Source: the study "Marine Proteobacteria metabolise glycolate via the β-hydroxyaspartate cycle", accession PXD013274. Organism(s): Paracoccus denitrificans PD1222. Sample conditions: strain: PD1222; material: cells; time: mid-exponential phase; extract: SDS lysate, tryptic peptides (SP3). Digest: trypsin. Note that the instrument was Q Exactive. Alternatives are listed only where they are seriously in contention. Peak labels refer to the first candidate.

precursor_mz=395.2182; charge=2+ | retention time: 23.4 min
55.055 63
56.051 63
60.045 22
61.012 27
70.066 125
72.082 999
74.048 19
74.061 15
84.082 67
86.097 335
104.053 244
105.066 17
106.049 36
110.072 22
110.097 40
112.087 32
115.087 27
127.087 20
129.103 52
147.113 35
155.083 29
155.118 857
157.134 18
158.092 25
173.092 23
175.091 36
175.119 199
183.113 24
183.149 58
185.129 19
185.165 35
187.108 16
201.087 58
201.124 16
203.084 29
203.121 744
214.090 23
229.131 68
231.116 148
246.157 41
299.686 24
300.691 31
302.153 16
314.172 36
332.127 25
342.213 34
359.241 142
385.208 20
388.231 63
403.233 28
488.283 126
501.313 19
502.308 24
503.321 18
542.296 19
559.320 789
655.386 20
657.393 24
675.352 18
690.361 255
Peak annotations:
175.119: y1
246.157: y2
359.241: y3
488.283: y4
559.320: y5
690.361: y6
231.116: b2
302.153: b3
158.092: y1-17
229.131: y2-17
342.213: y3-17
542.296: y5-17
203.121: a2
157.134: int(IA-28)
173.092: int(AE-28)
175.091: int(MA-28)
185.129: int(IA)
201.087: int(AE)
203.084: int(MA)
314.172: int(AEI)
332.127: int(MAE)
385.208: int(AEIA)
72.082: Imm-V
86.097: Imm-L/I
104.053: Imm-M
112.087: Imm-R-17
Top hit: VMAEIAR (secure)
Matched intensity: 69%
Backbone bonds with an ion: 6 of 6
From protein: Phosphatidyl-N-methylethanolamine N-methyltransferase (Pden_4690, A1BB57)
Neutral mass: 788.422 Da
Stretches of unproven order: none